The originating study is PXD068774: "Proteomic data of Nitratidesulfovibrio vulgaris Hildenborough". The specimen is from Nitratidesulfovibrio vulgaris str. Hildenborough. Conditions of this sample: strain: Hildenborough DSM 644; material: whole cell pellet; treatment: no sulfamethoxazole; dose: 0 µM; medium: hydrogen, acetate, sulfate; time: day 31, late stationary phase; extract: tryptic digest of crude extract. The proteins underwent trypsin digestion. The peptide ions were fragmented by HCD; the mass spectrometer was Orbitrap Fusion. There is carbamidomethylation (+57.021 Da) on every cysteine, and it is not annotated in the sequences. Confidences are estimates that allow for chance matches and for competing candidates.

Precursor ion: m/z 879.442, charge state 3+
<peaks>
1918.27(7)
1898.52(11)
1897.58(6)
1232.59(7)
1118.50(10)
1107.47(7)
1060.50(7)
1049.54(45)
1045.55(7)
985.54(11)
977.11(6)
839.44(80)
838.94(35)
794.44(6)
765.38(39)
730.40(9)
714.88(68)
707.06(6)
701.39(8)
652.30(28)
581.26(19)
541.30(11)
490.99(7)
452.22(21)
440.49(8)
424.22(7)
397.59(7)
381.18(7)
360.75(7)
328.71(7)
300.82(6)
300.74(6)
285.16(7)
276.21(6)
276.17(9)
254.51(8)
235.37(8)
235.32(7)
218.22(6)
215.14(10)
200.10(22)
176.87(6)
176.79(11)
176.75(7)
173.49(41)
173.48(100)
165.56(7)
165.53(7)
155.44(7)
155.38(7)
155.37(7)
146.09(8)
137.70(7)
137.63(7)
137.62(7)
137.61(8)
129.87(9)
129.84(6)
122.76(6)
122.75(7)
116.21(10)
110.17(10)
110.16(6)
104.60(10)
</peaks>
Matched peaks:
ion	m/z
a2	215.14
int(QVG)	285.16
y3	381.18
b4-H2O	424.22
y4	452.22
b5	541.30
y5	581.26
y6	652.30
y7-CH4SO	701.39
y7	765.38
b8-H2O	794.44
y10-CH4SO	985.54
y10	1049.54
ID: EIAQVGTISANSDSTIGNIIAEAM[Oxidation]SK (0.90)
Chemical formula: C109H186N30O43S | Matched intensity: 24% | From protein: Chaperonin GroEL (groEL, Q72AL6) | Residues: 143-168